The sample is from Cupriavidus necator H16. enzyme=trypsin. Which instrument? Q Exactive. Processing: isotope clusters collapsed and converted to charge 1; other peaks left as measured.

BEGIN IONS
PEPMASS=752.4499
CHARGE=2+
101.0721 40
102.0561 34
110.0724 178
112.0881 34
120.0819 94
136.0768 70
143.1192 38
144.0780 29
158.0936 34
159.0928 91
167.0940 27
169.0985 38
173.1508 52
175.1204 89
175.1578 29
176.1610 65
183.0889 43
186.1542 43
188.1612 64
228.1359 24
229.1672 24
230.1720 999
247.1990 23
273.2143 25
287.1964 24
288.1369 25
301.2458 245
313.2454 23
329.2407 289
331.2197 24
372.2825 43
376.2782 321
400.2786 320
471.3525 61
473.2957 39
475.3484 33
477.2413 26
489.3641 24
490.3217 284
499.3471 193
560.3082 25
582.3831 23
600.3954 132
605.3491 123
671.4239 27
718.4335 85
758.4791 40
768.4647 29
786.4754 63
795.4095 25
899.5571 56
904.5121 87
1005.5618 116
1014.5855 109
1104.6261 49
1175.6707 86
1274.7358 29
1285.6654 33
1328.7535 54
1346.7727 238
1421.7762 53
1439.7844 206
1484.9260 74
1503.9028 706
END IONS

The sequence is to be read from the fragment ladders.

In neutral form, the 2+ precursor at m/z 752.4499 has a mass of 1502.885 Da.

y ladder (C-terminus first), start = water + proton (19.018):
y1 376.2782: +357.2604 = K(+229.16)
y2 490.3217: +114.0435 = N
y3 605.3491: +115.0274 = D
y4 718.4335: +113.0844 = L/I
y5 904.5121: +186.0786 = W
y6 1005.5618: +101.0497 = T
y7 1104.6261: +99.0643 = V
y8 1175.6707: +71.0446 = A
Gap from the last y ion to MH+: 328.22 = V with the terminal +229.16

b ladder from the N-terminus, baseline proton = 1.007:
b1 329.2407: +328.2334 = V with the terminal +229.16
b2 400.2786: +71.0379 = A
b3 499.3471: +99.0685 = V
b4 600.3954: +101.0483 = T
b5 786.4754: +186.0800 = W
b6 899.5571: +113.0817 = L/I
b7 1014.5855: +115.0284 = D
The whole peptide (MH+ - H2O) lies 471.30 above the last b ion, matching a gap, perhaps K(+229.16) + N

Result: [TMT6plex]-VAVTWIDNK[TMT6plex], 1502.886 Da (calculated). Telling L from I takes more than these masses.

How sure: 99%
Fragment assignments:
| m/z | ion |
|---|---|
| 159.09 | immonium W |
| 230.17 | tag ion |
| 288.14 | int TW |
| 301.25 | a1 |
| 329.24 | b1 |
| 372.28 | a2 |
| 376.28 | y1 |
| 400.28 | b2 |
| 471.35 | a3 |
| 473.30 | y2-NH3 |
| 490.32 | y2 |
| 499.35 | b3 |
| 582.38 | b4-H2O |
| 600.40 | b4 |
| 605.35 | y3 |
| 718.43 | y4 |
| 758.48 | a5 |
| 768.46 | b5-H2O |
| 786.48 | b5 |
| 899.56 | b6 |
| 904.51 | y5 |
| 1005.56 | y6 |
| 1014.59 | b7 |
| 1104.63 | y7 |
| 1175.67 | y8 |
| 1503.90 | prec |